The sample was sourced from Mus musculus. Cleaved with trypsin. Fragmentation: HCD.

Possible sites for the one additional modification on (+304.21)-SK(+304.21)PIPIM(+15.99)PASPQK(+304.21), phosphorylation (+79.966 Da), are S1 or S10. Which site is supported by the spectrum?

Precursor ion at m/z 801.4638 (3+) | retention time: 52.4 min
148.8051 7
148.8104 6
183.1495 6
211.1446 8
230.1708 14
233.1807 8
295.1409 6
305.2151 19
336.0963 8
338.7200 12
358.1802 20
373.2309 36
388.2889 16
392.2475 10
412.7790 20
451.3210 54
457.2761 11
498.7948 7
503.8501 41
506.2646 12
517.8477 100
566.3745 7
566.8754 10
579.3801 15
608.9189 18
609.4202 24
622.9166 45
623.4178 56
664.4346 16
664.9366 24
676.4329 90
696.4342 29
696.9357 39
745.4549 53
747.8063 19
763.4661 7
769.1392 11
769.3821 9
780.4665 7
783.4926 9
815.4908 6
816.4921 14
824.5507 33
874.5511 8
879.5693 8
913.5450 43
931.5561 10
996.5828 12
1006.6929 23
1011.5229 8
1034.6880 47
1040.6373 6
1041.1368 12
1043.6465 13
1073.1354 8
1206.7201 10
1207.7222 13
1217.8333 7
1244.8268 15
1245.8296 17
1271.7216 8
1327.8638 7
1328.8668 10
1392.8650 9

Compatible with b4^2 at 517.8477, b6^2 at 622.9166 and b4 at 1034.6880: S10. Not compatible: S1. The peptide is (+304.21)-SK(+304.21)PIPIM(+15.99)PAS(+79.97)PQK(+304.21), with the modification on S10.

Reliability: confident
Ion assignments:
* 451.3210 = y1
* 579.3801 = y2
* 676.4329 = y3
* 338.7200 = y3^2
* 1011.5229 = y6
* 506.2646 = y6^2
* 392.2475 = b1
* 824.5507 = b2
* 412.7790 = b2^2
* 1034.6880 = b4
* 517.8477 = b4^2
* 566.3745 = b5^2
* 1244.8268 = b6
* 622.9166 = b6^2
* 696.4342 = b7^2
* 745.4549 = y4-98
* 373.2309 = y4-98^2
* 816.4921 = y5-98
* 913.5450 = y6-98
* 457.2761 = y6-98^2
* 1327.8638 = b7-64
* 1006.6929 = a4
* 183.1495 = int PI-28
* 211.1446 = int PI
* 336.0963 = int PAS(+79.97)
* 358.1802 = int PIM(+15.99)
* 305.2151 = whole tag
* 566.8754 = b5^2 iso1
* 623.4178 = b6^2 iso1
* 696.9357 = b7^2 iso1
* 1245.8296 = b6 iso1
* 1328.8668 = b7-64 iso1